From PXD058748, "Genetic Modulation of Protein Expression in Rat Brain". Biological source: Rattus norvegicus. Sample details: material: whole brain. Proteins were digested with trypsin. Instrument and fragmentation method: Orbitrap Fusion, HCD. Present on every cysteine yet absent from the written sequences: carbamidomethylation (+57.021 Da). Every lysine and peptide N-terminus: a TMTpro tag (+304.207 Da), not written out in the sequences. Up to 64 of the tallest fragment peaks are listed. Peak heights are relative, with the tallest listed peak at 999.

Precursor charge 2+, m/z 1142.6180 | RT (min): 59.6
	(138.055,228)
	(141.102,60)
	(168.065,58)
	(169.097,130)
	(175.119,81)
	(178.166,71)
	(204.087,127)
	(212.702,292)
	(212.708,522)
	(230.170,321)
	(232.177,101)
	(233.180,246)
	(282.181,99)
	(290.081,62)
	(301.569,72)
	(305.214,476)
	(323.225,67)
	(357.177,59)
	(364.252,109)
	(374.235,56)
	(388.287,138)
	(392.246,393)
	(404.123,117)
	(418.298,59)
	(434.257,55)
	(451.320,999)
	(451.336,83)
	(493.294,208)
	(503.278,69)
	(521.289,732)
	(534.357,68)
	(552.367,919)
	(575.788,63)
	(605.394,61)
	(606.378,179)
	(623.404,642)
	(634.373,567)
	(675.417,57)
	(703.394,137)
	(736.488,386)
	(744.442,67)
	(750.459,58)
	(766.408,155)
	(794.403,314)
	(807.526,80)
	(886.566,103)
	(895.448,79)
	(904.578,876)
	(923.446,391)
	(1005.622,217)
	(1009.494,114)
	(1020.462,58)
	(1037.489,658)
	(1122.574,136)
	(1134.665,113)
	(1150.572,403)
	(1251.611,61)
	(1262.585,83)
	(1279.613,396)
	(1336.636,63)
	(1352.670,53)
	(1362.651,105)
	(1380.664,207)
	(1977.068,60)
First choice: SELCENLETPALATK (prob. 99%)
Mods: only the fixed ones; Molecular formula: C86[13C]14H168N20[15N]4O33S; Precursor mass error: -2.8 ppm; Bond coverage: 14 of 14; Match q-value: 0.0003; Protein match: Metabotropic glutamate receptor 4 (Grm4, P31423); Measured neutral mass: 2283.221 Da; Order taken from the database: none
Assigned peaks: 141.102 is int. PA-CO, 169.097 is int. PA, 282.181 is int. PAL, 290.081 is int. CE, 305.214 is whole tag, 357.177 is int. ENL, 364.252 is a(1), 392.246 is b(1), 404.123 is int. CEN, 451.320 is y(1), 493.294 is a(2), 503.278 is b(2)-H2O, 521.289 is b(2), 534.357 is y(2)-H2O, 552.367 is y(2), 605.394 is y(3)-H2O, 606.378 is a(3), 623.404 is y(3), 634.373 is b(3), 736.488 is y(4), 766.408 is a(4), 794.403 is b(4), 807.526 is y(5), 886.566 is y(6)-H2O, 895.448 is a(5), 904.578 is y(6), 923.446 is b(5), 1005.622 is y(7), 1009.494 is a(6), 1020.462 is b(6)-NH3, 1037.489 is b(6), 1122.574 is a(7), 1134.665 is y(8), 1150.572 is b(7), 1262.585 is b(8)-NH3, 1279.613 is b(8), 1352.670 is a(9), 1362.651 is b(9)-H2O, 1380.664 is b(9)